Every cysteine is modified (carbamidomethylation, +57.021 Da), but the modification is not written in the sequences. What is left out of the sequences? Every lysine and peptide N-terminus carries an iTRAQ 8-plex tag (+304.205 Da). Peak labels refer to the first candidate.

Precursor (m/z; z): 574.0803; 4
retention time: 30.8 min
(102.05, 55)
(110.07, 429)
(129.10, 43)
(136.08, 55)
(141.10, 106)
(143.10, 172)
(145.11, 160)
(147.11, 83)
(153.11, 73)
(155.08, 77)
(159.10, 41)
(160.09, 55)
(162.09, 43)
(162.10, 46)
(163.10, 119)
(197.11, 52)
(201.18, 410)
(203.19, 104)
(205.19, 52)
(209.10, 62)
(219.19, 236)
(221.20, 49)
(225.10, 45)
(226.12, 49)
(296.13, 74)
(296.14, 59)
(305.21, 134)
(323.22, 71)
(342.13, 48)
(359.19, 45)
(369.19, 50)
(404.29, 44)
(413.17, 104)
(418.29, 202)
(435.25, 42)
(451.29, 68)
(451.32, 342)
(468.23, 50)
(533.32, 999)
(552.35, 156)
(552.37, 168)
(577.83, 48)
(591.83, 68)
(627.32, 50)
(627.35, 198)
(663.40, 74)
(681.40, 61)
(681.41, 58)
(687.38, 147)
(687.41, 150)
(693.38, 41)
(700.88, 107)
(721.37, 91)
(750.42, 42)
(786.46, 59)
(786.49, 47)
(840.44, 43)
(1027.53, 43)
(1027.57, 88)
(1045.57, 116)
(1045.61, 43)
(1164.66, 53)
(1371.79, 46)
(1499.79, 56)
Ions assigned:
- immonium E, 102.05
- immonium H, 110.07
- PG internal, 155.08
- HA internal, 209.10
- cleaved tag, 305.21
- VTAS internal, 359.19
- b1, 418.29
- y1, 451.32
- b2, 533.32
- y2, 552.37
- b9^2, 591.83
- b10^2, 627.35
- y3-H2O, 663.40
- y3, 681.41
- b4, 687.41
- b11^2, 700.88
- b12^2, 750.42
- b5, 786.46
- b8-H2O, 1027.57
- b8, 1045.57
- b12, 1499.79
Likeliest peptide: LDPGVTASHAFVLETK, probability 99%
PTMs: only the fixed ones | Chemical formula: C90[13C]14H169N25[15N]2O30 | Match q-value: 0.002 | Measured neutral mass: 2292.292 Da | Residues the ladder does not order: P3-G4, T6-S8

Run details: Source species: Oryza sativa. Re-analysis of public data from LTQ Orbitrap XL, Orbitrap Velos, TripleTOF 5600 and Q Exactive; searched with multiple engines against an RNA-Seq derived database, filtered with PEAKS PTM and BLASTp. The protease used was trypsin.